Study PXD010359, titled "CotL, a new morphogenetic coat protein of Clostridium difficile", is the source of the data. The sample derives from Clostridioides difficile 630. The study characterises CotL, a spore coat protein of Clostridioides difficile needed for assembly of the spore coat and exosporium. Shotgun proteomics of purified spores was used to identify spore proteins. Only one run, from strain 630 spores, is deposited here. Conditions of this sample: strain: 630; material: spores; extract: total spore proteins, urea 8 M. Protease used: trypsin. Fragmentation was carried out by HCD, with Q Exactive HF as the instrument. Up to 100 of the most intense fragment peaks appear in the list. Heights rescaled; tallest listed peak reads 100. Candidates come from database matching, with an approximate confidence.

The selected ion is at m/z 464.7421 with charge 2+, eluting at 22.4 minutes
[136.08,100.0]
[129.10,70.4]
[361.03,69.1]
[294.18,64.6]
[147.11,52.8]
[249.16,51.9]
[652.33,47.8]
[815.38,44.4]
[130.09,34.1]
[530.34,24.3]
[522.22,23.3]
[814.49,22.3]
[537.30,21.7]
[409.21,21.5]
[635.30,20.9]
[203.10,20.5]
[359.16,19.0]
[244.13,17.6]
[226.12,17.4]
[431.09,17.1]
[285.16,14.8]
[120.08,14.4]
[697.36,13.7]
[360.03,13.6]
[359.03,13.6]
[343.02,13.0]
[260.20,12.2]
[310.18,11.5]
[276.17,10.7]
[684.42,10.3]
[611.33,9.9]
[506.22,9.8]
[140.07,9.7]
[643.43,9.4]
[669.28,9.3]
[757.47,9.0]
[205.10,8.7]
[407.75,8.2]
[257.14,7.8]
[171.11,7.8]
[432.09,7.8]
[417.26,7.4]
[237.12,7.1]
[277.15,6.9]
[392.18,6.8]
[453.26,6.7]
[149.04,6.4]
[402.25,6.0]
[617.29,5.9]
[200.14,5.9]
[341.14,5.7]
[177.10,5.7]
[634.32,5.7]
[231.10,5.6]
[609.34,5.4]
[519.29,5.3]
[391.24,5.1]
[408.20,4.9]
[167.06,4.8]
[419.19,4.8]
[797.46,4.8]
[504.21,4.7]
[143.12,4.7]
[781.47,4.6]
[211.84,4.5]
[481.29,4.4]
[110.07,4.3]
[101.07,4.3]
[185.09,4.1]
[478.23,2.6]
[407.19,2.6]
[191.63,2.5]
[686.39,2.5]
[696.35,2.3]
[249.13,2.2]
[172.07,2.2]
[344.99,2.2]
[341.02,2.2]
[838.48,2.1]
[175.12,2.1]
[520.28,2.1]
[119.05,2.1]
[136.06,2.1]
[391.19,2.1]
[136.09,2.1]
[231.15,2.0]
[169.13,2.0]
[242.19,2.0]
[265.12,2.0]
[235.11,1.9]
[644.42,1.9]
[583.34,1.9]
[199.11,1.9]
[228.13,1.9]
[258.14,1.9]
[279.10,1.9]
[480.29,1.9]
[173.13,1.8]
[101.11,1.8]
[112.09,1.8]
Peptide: LYDKDFK
Confidence in the match: high
Other candidates: none in contention
Molecular formula: C44H65N9O13; Intensity explained: 52%; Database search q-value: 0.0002; Protein's organism: Clostridioides difficile; Neutral mass: 927.470 Da; Order taken from the database: none
Interpreted peaks:
ion	m/z
Imm-K	101.11
Imm-F	120.08
y_1-H2O	129.10
y_1-NH3	130.09
Imm-Y	136.08
y_1	147.11
internal-DK	244.13
a_2	249.16
y_2-H2O	276.17
b_2	277.15
internal-YD	279.10
y_2	294.18
internal-DKD	359.16
b_3	392.18
internal-YDK	407.19
y_6++	408.20
y_3	409.21
internal-DKDF	506.22
y_4-H2O	519.29
b_4	520.28
internal-YDKD	522.22
y_4	537.30
b_5-H2O	617.29
y_5-H2O	634.32
b_5	635.30
y_5	652.33